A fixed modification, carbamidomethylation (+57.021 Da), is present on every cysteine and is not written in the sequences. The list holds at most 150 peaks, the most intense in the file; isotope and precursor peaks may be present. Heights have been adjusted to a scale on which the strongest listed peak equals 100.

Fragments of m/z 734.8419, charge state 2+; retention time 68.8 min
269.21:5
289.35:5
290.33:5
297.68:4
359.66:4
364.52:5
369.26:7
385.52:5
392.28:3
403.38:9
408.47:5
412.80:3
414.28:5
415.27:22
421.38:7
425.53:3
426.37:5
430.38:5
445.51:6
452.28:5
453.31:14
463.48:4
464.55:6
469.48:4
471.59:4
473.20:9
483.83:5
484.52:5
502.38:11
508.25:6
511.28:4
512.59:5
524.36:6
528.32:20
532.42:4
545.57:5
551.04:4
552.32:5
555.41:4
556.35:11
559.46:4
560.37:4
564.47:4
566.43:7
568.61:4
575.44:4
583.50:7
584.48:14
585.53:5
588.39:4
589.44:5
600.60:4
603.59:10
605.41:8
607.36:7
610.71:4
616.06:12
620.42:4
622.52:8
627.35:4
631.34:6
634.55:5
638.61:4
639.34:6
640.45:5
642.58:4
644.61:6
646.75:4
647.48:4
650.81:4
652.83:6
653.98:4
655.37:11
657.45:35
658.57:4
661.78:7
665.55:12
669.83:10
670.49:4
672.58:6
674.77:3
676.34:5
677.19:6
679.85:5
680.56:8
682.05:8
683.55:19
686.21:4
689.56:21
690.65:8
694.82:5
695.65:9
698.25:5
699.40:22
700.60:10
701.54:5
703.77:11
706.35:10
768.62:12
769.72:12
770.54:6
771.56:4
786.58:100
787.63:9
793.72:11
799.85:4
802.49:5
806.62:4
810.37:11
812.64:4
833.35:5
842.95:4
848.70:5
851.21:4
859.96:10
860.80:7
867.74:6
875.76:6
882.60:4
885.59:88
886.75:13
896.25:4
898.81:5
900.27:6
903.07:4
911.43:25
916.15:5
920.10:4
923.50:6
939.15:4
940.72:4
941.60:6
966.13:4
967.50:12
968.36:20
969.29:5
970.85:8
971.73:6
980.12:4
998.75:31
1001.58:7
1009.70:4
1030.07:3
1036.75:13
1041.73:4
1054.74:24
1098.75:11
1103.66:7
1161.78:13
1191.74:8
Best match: GYSYLVEELHMQ, 99%
Formula: C66H97N15O21S; Calculated mass: 1467.6704 Da; Error: -0.8 ppm; Explained intensity: 36%; Bonds covered: 8 of 11; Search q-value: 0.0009; Source protein: Protein timeless (tim, P49021); Protein positions: 596-607; Species: Drosophila melanogaster; Precursor neutral mass: 1467.669 Da
Identified fragments: 415.27 y3, 453.31 b4-18, 528.32 y4, 566.43 b5-18, 584.48 b5, 585.53 b5 isotope, 657.45 y5, 658.57 y5 isotope, 665.55 b6-18, 683.55 b6, 786.58 y6, 787.63 y6 isotope, 812.64 b7, 885.59 y7, 886.75 y7 isotope, 941.60 b8, 998.75 y8, 1036.75 b9-18, 1054.74 b9, 1161.78 y9, 1191.74 b10

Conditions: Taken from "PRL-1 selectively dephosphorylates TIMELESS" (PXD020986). Species sampled: Drosophila melanogaster. S2 cells transfected with kinases, tagged TIM/PER and PRL-1 or PRL-1 dsRNA; copper induction, MG132 and cycloheximide; immunoprecipitation, SDS-PAGE band excision, in-gel digestion; LTQ Orbitrap Elite phosphosite identification (Proteome Discoverer msf results). Recorded for this sample: strain: S2; material: cells, immunoprecipitated gel band. The digest was prepared with trypsin. Precursors were fragmented using CID; instrument: LTQ Orbitrap Elite. The fragment scans are low resolution (about ±0.5 m/z).